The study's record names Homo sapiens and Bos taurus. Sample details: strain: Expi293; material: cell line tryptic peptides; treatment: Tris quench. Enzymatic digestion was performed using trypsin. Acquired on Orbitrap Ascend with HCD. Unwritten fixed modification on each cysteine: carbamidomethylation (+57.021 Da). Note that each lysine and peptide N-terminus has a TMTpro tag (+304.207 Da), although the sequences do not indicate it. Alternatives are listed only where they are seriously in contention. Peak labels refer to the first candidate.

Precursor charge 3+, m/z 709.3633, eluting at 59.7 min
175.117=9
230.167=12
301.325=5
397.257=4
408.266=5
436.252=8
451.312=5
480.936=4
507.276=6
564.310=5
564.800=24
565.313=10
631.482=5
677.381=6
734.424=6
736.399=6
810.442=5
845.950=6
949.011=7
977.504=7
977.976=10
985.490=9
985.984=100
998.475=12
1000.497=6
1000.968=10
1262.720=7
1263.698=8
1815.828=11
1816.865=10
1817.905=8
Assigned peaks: 564.800 (y6++), 998.475 (b7+), 175.117 (y1+), 436.252 (b1+), 736.399 (b5+), 564.310 (b3+), 408.266 (a1+)
Possible peptides:
#1 MAGTAFDFENMKR, probability 0.90
Precursor mass error: -12.4 ppm
Organism: Homo sapiens
Residues whose order the peaks leave open: A2-G3, T4-A5, F6-D7, F8-K12